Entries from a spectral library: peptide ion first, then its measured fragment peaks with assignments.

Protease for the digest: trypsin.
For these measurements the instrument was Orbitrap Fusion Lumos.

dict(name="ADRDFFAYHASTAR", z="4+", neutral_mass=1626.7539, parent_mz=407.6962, mz_values=[136.076,147.113,156.077,157.097,158.093,159.092,166.061,170.059,173.129,175.119,178.304,181.096,183.149,185.165,199.181,201.123,204.135,207.113,209.104,213.160,215.139,217.137,227.113,233.166,242.113,260.198,261.126,267.150,280.628,284.101,289.141,294.182,301.130,321.670,340.163,341.182,343.209,354.158,362.675,372.165,386.219,387.165,434.236,438.256,438.720,442.275,452.745,458.200,488.250,505.274,513.310,569.257,577.278,587.359,605.271,642.335,650.409,724.339,752.335,785.434,805.399,887.405,915.392,1101.774], intensity_values=[0.82,0.55,0.23,0.08,0.12,0.18,0.12,0.11,0.09,0.53,0.09,0.10,0.10,0.30,0.16,0.10,0.08,0.17,0.14,0.12,0.10,0.12,0.09,0.17,0.09,0.08,0.08,0.08,0.08,0.09,0.43,0.12,0.11,0.73,0.09,0.37,0.16,0.09,0.14,0.16,0.08,0.08,0.38,0.08,0.17,0.09,0.10,0.39,0.13,1.00,0.08,0.08,0.28,0.08,0.27,0.34,0.11,0.09,0.14,0.08,0.09,0.10,0.08,0.07], annotation=["imm(Y)","","","","y_1-NH3","","","","","y_1","","","","","","","","","int. HA","","","","","","","","","","","","","","int. YH","y_6 2+","","","","","","int. AYH","","int. DRD","y_4","","y_8 2+","","","b_4","y_5-NH3","y_5","","","y_10-NH3 2+","","b_5","y_6","","a_6","b_6","","y_7","","",""])
Assignment confidence: confident

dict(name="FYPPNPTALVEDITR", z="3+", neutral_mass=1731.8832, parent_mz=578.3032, mz_values=[143.118,147.113,157.133,159.092,169.097,171.113,172.072,173.129,175.119,183.150,185.165,187.108,187.144,197.129,200.139,201.124,211.144,213.087,213.160,215.140,226.119,227.177,229.120,229.155,233.166,240.133,244.168,245.130,251.104,260.198,261.158,272.174,283.145,284.280,309.157,311.141,339.199,344.148,389.253,400.191,504.280,560.295,620.324,633.322,638.328,666.326,691.388,693.343,702.875,711.885,714.325,719.869,731.886,732.387,770.422,784.399,845.478,861.446,872.549,916.508,1035.535,1054.447,1114.613,1715.906], intensity_values=[0.22,0.95,0.18,0.60,0.24,0.33,0.37,0.30,0.78,0.21,0.34,0.42,0.46,0.24,0.21,0.73,0.24,0.19,0.24,0.40,0.26,0.26,0.26,0.71,0.27,0.20,0.24,0.25,0.19,0.23,0.33,0.27,0.93,0.20,0.55,0.23,0.21,0.23,0.35,0.26,0.27,0.26,0.20,1.00,0.24,0.25,0.23,0.22,0.28,0.70,0.25,0.19,0.26,0.78,0.21,0.24,0.45,0.32,0.29,0.57,0.25,0.20,0.21,0.19], annotation=["","","","","","","","","y_1","","","","","","","","","","","","","","","","","","","","","","","","a_2","","int. PPN","b_2","","int. VED","y_3","","y_4","","","y_5","","","","","y_13-H2O 2+","y_13 2+","","","","y_6","","y_14-H2O 2+","y_7","","","y_8","","","y_10",""])
Assignment confidence: confident

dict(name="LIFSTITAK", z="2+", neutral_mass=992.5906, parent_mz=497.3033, mz_values=[102.055,110.072,120.081,129.103,130.065,130.087,136.076,147.113,159.092,170.061,171.150,173.093,173.129,175.119,185.165,186.125,187.108,197.129,199.146,199.181,201.088,201.124,204.135,207.113,213.161,215.104,215.140,218.150,227.176,246.183,249.160,288.205,318.147,319.199,385.214,431.233,432.283,435.154,479.271,480.256,499.300,514.270,516.316,517.307,533.330,549.241,603.312,619.360,620.364,629.403,634.333,679.384,708.360,749.424,767.432,779.399,780.432,781.408,792.440,793.430,794.415,809.433,880.501,893.487], intensity_values=[0.07,0.07,0.41,0.29,0.13,0.09,0.32,0.20,0.06,0.20,0.26,0.12,0.17,0.21,0.15,0.09,0.21,0.05,0.07,1.00,0.09,0.12,0.06,0.06,0.07,0.06,0.07,0.08,0.24,0.05,0.06,0.10,0.11,0.22,0.05,0.06,0.07,0.08,0.06,0.07,0.08,0.06,0.11,0.05,0.06,0.06,0.05,0.06,0.32,0.08,0.05,0.08,0.05,0.08,0.98,0.09,0.09,0.19,0.18,0.14,0.25,0.05,0.13,0.08], annotation=["","","imm(F)","y_1-H2O","","y_1-NH3","","y_1","","","","int. TA","","","","","","int. TI-H2O","","a_2","","y_2-NH3","","","","","int. TI","y_2","b_2","","","","","y_3","","","y_4","","","","","","","","y_5","","","","y_6","","","","","y_7-H2O","y_7","","","","","","","","",""])
Assignment confidence: confident

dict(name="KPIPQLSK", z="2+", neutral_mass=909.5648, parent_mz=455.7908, mz_values=[101.107,110.071,120.080,125.107,129.102,130.086,136.076,147.113,155.118,159.112,173.128,175.118,181.133,183.149,186.124,187.107,198.124,201.123,208.145,209.129,211.144,216.134,226.119,226.155,234.145,244.165,251.103,275.208,302.135,304.203,321.229,322.216,332.229,339.202,339.241,347.229,349.188,391.742,408.225,426.236,436.252,444.247,446.785,447.279,475.286,495.293,537.307,538.274,547.328,549.340,554.331,555.322,564.351,572.341,610.320,677.436,685.426,709.389,718.333,764.466,782.478,796.252,796.420,806.409], intensity_values=[0.06,0.03,0.03,0.02,0.50,0.08,0.05,0.16,0.03,0.06,0.18,0.04,0.02,0.15,0.13,0.04,0.02,0.12,0.02,0.02,0.08,0.03,0.21,0.07,0.12,0.04,0.02,0.06,0.06,0.03,0.13,0.03,0.07,0.16,0.10,0.11,0.04,0.02,0.03,0.06,0.02,0.02,0.03,0.09,0.02,0.23,0.03,0.03,0.02,0.05,0.07,0.03,0.07,1.00,0.17,0.05,0.13,0.19,0.03,0.05,0.42,0.03,0.41,0.02], annotation=["a_1","","","","y_1-H2O","y_1-NH3","","y_1","","","int. LS-CO","","","int. PI-CO","","","int. PQ-CO","int. LS","b_2-H2O","b_2-NH3","int. PI","y_2-H2O","int. PQ","b_2","y_2","","","","","","b_3-H2O","b_3-NH3","","int. IPQ","b_3","y_3","","y_7 2+","","int. PQLS","","","p-H2O 2+","p-NH3 2+","y_4","","","","b_5-NH3","int. PIPQL","y_5-H2O","","b_5","y_5","","b_6","y_6","","","b_7","y_7","","",""])
Assignment confidence: confident

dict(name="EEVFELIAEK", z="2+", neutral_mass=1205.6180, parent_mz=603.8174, mz_values=[110.071,120.080,129.102,130.086,136.075,147.113,159.092,167.081,171.113,173.128,175.119,177.102,178.284,181.097,185.164,197.129,199.180,200.139,201.123,213.087,213.159,215.139,216.098,217.082,218.150,219.149,221.092,221.129,227.175,228.134,231.097,233.165,241.082,243.134,244.165,249.124,258.146,259.092,272.172,276.157,277.118,292.129,314.098,340.150,347.192,370.136,376.187,390.206,460.277,524.238,573.361,587.286,702.402,710.379,711.347,759.937,837.438,849.467,858.397,921.509,948.529,959.469,980.491,1192.610], intensity_values=[0.28,1.00,0.67,0.23,0.88,0.41,0.12,0.11,0.11,0.15,0.39,0.13,0.18,0.12,0.15,0.10,0.24,0.09,0.20,0.14,0.15,0.13,0.09,0.16,0.13,0.09,0.23,0.10,0.19,0.11,0.27,0.22,0.22,0.10,0.12,0.10,0.11,0.34,0.09,0.09,0.22,0.27,0.09,0.11,0.31,0.09,0.09,0.11,0.17,0.11,0.20,0.11,0.30,0.10,0.12,0.10,0.09,0.39,0.10,0.18,0.16,0.09,0.16,0.09], annotation=["","imm(F)","y_1-H2O","y_1-NH3","","y_1","","","","","","","","","","","","","","","","","","","","","","","","","a_2","","b_2-H2O","","","","y_2-H2O","b_2","","y_2","","","","b_3-H2O","y_3","","int. EVF","","y_4","","y_5","","y_6","","","","","y_7","","","y_8","","",""])
Assignment confidence: confident